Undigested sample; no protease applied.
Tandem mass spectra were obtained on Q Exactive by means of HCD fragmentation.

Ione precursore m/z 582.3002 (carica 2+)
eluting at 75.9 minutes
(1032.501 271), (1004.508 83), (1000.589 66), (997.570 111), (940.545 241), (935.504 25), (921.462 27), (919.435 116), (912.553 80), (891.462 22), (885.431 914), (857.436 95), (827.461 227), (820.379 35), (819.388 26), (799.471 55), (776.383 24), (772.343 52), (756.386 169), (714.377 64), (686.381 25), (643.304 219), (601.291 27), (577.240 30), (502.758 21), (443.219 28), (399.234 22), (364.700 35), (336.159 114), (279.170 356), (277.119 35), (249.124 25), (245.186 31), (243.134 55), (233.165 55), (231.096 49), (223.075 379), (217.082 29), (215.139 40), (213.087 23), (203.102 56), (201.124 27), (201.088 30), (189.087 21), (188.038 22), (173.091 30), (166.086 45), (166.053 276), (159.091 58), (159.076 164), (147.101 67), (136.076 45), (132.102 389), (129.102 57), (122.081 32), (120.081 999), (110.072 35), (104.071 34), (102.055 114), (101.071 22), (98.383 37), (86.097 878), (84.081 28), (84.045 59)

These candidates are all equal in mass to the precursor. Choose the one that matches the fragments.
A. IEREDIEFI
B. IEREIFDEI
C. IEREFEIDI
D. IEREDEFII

It's A: IEREDIEFI. How many b and y ions match? 10 for A, 5 for B, 5 for C and 8 for D.

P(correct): 99%
Explained peaks: 120.081 = imm. F, 885.431 = b7+, 86.097 = imm. L/I, 132.102 = y1+, 279.170 = y2+, 1032.501 = b8+, 643.304 = b5+, 756.386 = b6+, 102.055 = imm. E, 857.436 = a7+, 1004.508 = a8+, 84.045 = imm. E-H2O, 243.134 = b2+, 215.139 = a2+, 277.119 = EF internal, 443.219 = b7++, 921.462 = y7+, 249.124 = EF-CO internal, 399.234 = b3+